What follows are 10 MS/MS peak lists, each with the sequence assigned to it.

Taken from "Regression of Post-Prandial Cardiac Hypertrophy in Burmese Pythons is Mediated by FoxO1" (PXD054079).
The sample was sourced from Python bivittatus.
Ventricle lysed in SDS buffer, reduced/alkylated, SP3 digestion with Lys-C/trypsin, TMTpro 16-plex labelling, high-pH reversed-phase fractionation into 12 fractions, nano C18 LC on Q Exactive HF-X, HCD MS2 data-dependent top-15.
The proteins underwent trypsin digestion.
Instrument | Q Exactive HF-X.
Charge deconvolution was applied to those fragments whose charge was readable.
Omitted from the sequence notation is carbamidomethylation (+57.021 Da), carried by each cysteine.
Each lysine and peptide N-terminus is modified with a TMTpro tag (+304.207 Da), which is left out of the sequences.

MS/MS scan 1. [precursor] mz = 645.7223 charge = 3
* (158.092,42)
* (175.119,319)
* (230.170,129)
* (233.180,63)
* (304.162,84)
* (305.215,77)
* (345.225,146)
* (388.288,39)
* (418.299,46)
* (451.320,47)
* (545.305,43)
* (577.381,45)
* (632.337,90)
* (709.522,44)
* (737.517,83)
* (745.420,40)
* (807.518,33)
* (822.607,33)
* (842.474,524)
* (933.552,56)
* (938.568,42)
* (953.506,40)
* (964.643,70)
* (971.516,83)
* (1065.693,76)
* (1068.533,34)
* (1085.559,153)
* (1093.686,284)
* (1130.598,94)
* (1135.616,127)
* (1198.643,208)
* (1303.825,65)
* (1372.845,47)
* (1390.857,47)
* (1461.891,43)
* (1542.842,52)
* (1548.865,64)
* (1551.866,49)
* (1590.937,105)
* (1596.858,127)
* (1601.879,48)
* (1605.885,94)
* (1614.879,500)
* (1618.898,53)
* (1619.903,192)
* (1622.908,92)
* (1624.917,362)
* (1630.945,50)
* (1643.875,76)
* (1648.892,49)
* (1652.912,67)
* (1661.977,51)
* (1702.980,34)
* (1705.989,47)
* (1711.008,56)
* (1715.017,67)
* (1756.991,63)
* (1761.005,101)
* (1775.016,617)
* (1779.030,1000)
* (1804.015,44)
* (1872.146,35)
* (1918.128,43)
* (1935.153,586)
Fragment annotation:
ion	m/z
y1-NH3	158.09
y1	175.12
intact tag	305.22
y3	345.23
y5	545.31
y6	632.34
a1	709.52
b1	737.52
y7	745.42
a2	822.61
y8	842.47
y9-H2O	953.51
b3	964.64
y9	971.52
a4	1065.69
y10-NH3	1068.53
y10	1085.56
b4	1093.69
y11	1198.64
b6	1303.83
b7-H2O	1372.85
b7	1390.86
b8	1461.89
b9	1590.94
b10	1661.98
precursor	1935.15
Possible peptides:
- KLNEPLSAEAVR (0.99)
Error: +0.2 ppm; Bonds covered: 11 of 11; Protein's organism: Python bivittatus

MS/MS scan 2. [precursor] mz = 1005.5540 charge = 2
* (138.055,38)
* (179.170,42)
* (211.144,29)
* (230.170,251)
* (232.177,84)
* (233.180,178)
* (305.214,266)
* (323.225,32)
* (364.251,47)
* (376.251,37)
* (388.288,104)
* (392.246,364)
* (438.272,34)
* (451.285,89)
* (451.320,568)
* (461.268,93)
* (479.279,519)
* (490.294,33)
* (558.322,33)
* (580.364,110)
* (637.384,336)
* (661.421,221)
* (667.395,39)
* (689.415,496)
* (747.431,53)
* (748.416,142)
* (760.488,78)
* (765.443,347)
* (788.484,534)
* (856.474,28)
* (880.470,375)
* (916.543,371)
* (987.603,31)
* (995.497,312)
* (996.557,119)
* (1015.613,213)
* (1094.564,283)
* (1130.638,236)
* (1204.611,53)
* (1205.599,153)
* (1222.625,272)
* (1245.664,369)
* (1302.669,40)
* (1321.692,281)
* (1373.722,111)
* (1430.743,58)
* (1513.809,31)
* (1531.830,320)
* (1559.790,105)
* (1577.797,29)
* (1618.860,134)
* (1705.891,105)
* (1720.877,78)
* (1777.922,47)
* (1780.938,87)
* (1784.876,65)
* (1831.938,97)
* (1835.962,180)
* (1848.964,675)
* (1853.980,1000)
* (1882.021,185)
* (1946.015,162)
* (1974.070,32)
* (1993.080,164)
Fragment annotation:
ion	m/z
int PI	211.14
intact tag	305.21
a1	364.25
b1	392.25
int PIVQ	438.27
a2	451.29
y1	451.32
b2-H2O	461.27
b2	479.28
b3-H2O	558.32
y2	580.36
y3	637.38
a4	661.42
b4	689.42
y4-H2O	747.43
y4-NH3	748.42
a5	760.49
y4	765.44
b5	788.48
y5	880.47
b6	916.54
y6	995.50
precursor-H2O++	996.56
b7	1015.61
y7	1094.56
b8	1130.64
y8-H2O	1204.61
y8-NH3	1205.60
y8	1222.63
b9	1245.66
y9	1321.69
b10	1373.72
b11	1430.74
y11-H2O	1513.81
y11	1531.83
b12	1559.79
y12	1618.86
Possible peptides:
- SSPIVQVDDQGEK (0.99)
Error: +0.4 ppm; Bonds covered: 11 of 12; Protein's organism: Python bivittatus

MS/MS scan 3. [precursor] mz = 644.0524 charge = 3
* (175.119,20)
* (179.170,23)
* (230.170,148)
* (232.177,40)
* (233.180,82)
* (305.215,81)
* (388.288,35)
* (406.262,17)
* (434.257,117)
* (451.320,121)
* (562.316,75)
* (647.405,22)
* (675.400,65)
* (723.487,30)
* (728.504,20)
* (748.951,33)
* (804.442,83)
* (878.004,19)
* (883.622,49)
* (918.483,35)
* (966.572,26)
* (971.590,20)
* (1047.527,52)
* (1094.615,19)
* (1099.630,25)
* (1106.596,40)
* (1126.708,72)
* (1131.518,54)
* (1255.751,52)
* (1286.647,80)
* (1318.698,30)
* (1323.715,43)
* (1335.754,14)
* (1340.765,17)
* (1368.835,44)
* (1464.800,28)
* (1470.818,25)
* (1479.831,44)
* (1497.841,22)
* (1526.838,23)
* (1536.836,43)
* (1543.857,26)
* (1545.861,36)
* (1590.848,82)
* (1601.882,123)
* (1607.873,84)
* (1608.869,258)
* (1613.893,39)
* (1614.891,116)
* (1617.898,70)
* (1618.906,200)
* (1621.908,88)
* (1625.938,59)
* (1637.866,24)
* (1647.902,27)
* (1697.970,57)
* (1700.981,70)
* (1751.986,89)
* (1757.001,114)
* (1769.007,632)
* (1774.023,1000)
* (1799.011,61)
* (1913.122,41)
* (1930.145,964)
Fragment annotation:
ion	m/z
intact tag	305.22
a1	406.26
b1	434.26
y1	451.32
b2	562.32
a3	647.41
b3	675.40
y7++	748.95
b4	804.44
y2	883.62
b5	918.48
b6	1047.53
y4	1126.71
y5	1255.75
y6	1368.84
b7	1479.83
precursor	1930.15
Possible peptides:
- EQLENEKK (0.90)
Error: +0.0 ppm; Bonds covered: 7 of 7; Protein's organism: Python bivittatus

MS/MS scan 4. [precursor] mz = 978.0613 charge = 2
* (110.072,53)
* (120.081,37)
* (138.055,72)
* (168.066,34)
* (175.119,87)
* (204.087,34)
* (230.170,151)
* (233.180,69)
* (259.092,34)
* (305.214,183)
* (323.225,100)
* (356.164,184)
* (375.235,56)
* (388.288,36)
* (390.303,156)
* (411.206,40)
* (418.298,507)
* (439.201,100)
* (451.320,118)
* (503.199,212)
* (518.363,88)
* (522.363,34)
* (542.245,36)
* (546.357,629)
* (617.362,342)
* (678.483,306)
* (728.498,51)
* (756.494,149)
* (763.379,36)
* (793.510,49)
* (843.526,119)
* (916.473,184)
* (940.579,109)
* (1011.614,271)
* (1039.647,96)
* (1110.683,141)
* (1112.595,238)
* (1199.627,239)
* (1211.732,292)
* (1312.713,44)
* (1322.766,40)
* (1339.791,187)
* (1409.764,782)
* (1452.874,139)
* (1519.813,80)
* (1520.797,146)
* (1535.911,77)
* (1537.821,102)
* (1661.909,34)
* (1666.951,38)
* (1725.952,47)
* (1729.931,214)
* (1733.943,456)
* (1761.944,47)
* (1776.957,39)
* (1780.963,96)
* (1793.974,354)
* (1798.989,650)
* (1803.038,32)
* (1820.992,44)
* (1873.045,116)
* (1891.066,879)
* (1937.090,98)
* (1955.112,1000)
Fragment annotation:
ion	m/z
y1	175.12
intact tag	305.21
y3	375.24
a1	390.30
b1	418.30
a2	518.36
int PSDIE	542.25
b2	546.36
y5	617.36
a4	728.50
b4	756.49
b5	843.53
y8	916.47
b6	940.58
b7	1039.65
y10	1112.60
y11	1199.63
y12	1312.71
y13	1409.76
y14-H2O	1519.81
y14-NH3	1520.80
y14	1537.82
precursor	1955.11
Possible peptides:
- LQPISPVPSDIEISR (0.99)
Error: +1.1 ppm; Bonds covered: 10 of 14; Protein's organism: Python bivittatus

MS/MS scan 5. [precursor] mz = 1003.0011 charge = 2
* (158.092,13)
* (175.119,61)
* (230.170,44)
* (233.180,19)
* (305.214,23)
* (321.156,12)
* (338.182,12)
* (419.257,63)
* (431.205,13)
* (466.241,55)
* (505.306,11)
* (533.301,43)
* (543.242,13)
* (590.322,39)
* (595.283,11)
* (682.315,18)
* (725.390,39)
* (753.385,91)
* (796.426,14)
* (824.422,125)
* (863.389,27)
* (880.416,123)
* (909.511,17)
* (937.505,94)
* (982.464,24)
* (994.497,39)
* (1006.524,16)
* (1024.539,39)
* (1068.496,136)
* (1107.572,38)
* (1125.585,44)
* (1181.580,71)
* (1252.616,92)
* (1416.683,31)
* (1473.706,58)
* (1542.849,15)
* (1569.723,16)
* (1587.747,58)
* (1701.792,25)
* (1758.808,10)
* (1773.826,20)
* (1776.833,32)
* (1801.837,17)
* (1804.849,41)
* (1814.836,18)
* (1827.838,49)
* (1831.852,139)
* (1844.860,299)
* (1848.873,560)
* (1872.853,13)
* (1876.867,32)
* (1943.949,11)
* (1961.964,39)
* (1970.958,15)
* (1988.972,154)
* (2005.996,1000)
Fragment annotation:
ion	m/z
y1-NH3	158.09
y1	175.12
intact tag	305.21
y2-NH3	321.16
y2	338.18
b1	419.26
y3	466.24
a2	505.31
b2	533.30
int PTSEQ	543.24
b3	590.32
y4	595.28
y5	682.32
a4	725.39
b4	753.39
a5	796.43
b5	824.42
y7-NH3	863.39
y7	880.42
a6	909.51
b6	937.51
b7-H2O	1006.52
b7	1024.54
y9	1068.50
b8-H2O	1107.57
b8	1125.59
y10	1181.58
y11	1252.62
y14-NH3	1569.72
Possible peptides:
- NNGYAISTPTSEQYR (0.99)
Error: +0.2 ppm; Bonds covered: 13 of 14; Protein's organism: Python bivittatus

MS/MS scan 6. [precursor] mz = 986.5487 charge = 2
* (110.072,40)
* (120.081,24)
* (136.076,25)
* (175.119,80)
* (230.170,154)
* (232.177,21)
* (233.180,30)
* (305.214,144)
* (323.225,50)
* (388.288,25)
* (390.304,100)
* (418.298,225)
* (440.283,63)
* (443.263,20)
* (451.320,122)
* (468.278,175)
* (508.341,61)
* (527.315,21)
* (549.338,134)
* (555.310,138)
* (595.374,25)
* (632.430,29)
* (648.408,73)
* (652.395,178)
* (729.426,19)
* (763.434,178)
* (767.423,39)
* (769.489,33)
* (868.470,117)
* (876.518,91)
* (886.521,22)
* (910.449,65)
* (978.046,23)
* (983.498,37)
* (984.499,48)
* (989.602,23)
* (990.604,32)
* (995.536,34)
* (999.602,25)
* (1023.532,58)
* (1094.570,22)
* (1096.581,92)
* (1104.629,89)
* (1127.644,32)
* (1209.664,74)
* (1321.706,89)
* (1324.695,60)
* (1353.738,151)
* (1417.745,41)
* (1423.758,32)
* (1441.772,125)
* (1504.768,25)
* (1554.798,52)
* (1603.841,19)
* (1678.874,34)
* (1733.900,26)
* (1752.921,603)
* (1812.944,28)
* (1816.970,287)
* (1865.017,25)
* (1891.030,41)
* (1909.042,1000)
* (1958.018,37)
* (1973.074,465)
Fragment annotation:
ion	m/z
intact tag	305.21
a1	390.30
b1	418.30
y1	451.32
y2	508.34
b2	549.34
y3	595.37
b3	648.41
y4	652.40
b4	763.43
y5	767.42
y6	868.47
b5	876.52
y7	983.50
b6	989.60
y8	1096.58
b7	1104.63
y9	1209.66
y10	1324.70
y11	1423.76
y12	1554.80
Possible peptides:
- IMVDLLDTDGSGK (0.99)
Error: -0.8 ppm; Bonds covered: 12 of 12; Protein's organism: Python bivittatus

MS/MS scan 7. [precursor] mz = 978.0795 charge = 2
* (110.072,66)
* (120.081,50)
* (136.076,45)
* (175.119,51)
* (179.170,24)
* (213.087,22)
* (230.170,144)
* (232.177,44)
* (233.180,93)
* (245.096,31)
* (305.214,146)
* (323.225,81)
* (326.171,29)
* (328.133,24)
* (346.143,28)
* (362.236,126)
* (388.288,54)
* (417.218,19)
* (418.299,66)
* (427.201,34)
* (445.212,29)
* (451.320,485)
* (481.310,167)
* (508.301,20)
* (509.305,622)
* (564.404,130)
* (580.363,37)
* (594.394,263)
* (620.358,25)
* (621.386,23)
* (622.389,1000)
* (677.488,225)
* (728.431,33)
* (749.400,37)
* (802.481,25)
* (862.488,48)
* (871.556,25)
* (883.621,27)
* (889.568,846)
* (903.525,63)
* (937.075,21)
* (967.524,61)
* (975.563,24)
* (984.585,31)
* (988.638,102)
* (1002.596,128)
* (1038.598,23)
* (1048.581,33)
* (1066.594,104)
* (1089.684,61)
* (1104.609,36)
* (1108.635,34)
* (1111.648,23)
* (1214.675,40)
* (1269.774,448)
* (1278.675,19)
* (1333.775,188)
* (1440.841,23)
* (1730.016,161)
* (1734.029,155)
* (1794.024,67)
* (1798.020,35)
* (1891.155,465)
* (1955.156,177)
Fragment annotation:
ion	m/z
immonium F	120.08
int PD	213.09
int PM[Oxidation]	245.10
intact tag	305.21
int PDL	326.17
int PM[Oxidation]T-H2O	328.13
int PM[Oxidation]T	346.14
b1	362.24
int PM[Oxidation]TV	445.21
y1	451.32
a2	481.31
b2	509.31
y2	564.40
a3	594.39
b3	622.39
y3	677.49
b5-CH4SO	802.48
y5-H2O	871.56
y5	889.57
b6-CH4SO	903.53
b6	967.52
y6	988.64
b7-CH4SO	1002.60
a7	1038.60
b7-H2O	1048.58
b7	1066.59
y7	1089.68
b9-CH4SO	1214.68
y9-CH4SO	1269.77
b9	1278.68
y9	1333.78
b11-CH4SO	1440.84
precursor	1955.16
Possible peptides:
- GFIPM[Oxidation]TVPDLLK (0.99)
Error: -0.7 ppm; Bonds covered: 9 of 11; Protein's organism: Python bivittatus

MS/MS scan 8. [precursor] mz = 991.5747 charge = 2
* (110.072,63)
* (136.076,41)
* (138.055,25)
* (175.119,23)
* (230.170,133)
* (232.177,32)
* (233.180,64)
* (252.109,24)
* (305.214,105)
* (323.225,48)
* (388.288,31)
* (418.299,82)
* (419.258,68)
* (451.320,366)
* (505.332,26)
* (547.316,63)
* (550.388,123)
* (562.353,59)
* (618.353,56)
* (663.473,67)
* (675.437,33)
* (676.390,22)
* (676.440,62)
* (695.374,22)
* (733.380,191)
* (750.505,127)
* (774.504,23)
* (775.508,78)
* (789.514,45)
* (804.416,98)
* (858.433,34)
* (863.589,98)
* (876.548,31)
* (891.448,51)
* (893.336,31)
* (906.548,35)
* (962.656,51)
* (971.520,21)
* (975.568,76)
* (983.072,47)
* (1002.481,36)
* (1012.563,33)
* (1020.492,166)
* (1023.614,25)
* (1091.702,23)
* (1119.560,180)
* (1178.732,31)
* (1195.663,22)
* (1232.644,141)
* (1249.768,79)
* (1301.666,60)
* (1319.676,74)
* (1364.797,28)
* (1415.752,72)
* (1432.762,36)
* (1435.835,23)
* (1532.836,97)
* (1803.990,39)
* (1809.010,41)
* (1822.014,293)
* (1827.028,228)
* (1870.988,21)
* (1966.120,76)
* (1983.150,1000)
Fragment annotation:
ion	m/z
intact tag	305.21
b1	419.26
y1	451.32
b2	547.32
y2	550.39
b3	618.35
y3	663.47
b4	733.38
y4	750.51
b5	804.42
y5	863.59
b6	891.45
y6	962.66
b7-H2O	1002.48
b7	1020.49
y7	1091.70
b8	1119.56
y8	1178.73
b9	1232.64
y9	1249.77
b10-H2O	1301.67
b10	1319.68
y10	1364.80
b11	1432.76
y11	1435.84
Possible peptides:
- NQADASEVLSLVK (0.99)
Error: +0.4 ppm; Bonds covered: 12 of 12; Protein's organism: Python bivittatus

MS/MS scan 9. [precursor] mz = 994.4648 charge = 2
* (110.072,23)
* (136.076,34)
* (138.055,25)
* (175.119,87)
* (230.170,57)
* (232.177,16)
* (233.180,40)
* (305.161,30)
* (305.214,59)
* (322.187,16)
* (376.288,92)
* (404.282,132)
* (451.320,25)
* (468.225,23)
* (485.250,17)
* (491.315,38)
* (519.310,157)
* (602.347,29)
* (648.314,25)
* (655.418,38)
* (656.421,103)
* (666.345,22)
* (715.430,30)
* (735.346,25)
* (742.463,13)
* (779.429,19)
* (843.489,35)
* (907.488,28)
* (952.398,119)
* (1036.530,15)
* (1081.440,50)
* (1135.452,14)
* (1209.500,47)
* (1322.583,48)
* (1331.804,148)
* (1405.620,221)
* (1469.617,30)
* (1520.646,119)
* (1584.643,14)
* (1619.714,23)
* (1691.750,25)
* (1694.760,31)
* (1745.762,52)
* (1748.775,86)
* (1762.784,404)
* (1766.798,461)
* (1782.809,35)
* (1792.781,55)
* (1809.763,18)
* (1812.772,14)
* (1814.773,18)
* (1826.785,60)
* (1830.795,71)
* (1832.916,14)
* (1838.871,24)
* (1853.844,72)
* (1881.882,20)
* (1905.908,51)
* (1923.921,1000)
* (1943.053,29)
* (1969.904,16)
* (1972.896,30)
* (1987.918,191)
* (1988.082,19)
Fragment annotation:
ion	m/z
immonium Y	136.08
y1	175.12
y2-NH3	305.16
intact tag	305.21
y2	322.19
a1	376.29
b1	404.28
y3-NH3	468.23
y3	485.25
a2	491.32
b2	519.31
b3-CH4SO	602.35
y4	648.31
b3	666.35
b4-CH4SO	715.43
y5	735.35
b4	779.43
b5-CH4SO	843.49
b5	907.49
y7	952.40
b6	1036.53
y8	1081.44
y9	1209.50
y10	1322.58
y11-CH4SO	1405.62
y11	1469.62
y12-CH4SO	1520.65
y12	1584.64
precursor	1987.92
Possible peptides:
- VDM[Oxidation]LQEGCSYYFR (0.99)
Error: +0.5 ppm; Bonds covered: 11 of 12; Protein's organism: Python bivittatus

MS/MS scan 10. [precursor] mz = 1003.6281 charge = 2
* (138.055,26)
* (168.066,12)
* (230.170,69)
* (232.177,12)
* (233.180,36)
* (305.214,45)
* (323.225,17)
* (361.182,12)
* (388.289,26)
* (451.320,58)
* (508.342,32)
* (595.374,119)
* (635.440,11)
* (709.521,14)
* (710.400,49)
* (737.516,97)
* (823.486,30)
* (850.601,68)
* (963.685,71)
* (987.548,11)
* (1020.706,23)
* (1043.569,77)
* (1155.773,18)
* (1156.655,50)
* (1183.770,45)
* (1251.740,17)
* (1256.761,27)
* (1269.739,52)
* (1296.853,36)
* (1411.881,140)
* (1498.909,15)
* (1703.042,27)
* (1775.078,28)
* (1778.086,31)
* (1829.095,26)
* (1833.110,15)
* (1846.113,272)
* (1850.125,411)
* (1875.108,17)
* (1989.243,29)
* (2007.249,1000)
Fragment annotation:
ion	m/z
intact tag	305.21
y1	451.32
y2	508.34
y3	595.37
a1	709.52
y4	710.40
b1	737.52
y5	823.49
b2	850.60
b3	963.69
b4	1020.71
y7	1043.57
a5	1155.77
y8	1156.66
b5	1183.77
y9	1269.74
b6	1296.85
b7	1411.88
b8	1498.91
Possible peptides:
- KILGYIDSGK (0.99)
Error: +1.1 ppm; Bonds covered: 9 of 9; Protein's organism: Python bivittatus